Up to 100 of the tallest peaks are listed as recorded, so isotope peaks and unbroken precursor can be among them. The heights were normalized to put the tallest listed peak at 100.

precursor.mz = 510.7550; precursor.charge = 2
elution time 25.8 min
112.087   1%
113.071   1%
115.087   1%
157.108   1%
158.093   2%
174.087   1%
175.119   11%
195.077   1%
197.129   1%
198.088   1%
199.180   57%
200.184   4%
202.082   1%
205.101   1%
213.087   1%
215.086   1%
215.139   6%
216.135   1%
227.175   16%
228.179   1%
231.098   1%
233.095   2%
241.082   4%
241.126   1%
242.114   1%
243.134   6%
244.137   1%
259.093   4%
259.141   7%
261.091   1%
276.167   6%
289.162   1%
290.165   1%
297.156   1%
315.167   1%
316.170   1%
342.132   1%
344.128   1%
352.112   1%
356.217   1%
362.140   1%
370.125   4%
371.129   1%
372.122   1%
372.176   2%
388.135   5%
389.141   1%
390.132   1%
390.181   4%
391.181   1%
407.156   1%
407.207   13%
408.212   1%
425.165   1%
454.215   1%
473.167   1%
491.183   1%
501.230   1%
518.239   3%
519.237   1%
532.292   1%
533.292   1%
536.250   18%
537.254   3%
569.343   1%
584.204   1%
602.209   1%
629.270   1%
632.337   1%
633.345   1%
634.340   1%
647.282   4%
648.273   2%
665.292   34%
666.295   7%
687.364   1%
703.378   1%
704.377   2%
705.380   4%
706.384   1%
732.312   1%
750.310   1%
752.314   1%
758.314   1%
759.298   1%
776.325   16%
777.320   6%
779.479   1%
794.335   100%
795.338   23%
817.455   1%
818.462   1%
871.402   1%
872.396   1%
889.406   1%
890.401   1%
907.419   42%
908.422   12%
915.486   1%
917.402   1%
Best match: ILEEEMTR, probability 0.99
Formula: C42H73N11O16S
Theoretical neutral mass: 1019.4957 Da
Precursor mass error: -0.3 ppm
Explained intensity: 90%
Bond coverage: 7 of 7
Matched peaks:
112.087 → R-NH3 immonium
157.108 → y1-H2O
158.093 → y1-NH3
175.119 → y1
199.180 → a2
200.184 → a2 M+1
205.101 → internal MT-CO
215.086 → internal MT-H2O
215.139 → internal LE-CO
227.175 → b2
228.179 → b2 M+1
231.098 → internal EE-CO
233.095 → internal MT
241.082 → internal EE-H2O
243.134 → internal LE
244.137 → internal LE M+1
259.093 → internal EE
259.141 → y2-NH3
261.091 → internal EM
276.167 → y2
344.128 → internal EMT-H2O
356.217 → b3
362.140 → internal EMT
370.125 → internal EEE-H2O
371.129 → internal EEE-H2O M+1
372.122 → internal EEM-H2O
372.176 → internal LEE
388.135 → internal EEE
389.141 → internal EEE M+1
390.132 → internal EEM
390.181 → y3-NH3
391.181 → y3-NH3 M+1
407.207 → y3
408.212 → y3 M+1
454.215 → y7 2+
491.183 → internal EEMT
518.239 → y4-H2O
519.237 → y4-H2O M+1
536.250 → y4
537.254 → y4 M+1
647.282 → y5-H2O
665.292 → y5
666.295 → y5 M+1
776.325 → y6-H2O
794.335 → y6
795.338 → y6 M+1
889.406 → y7-H2O
907.419 → y7
908.422 → y7 M+1

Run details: Experimental condition: run type: standard. The peptide ions were fragmented by HCD. These are synthetic peptides, not a digest.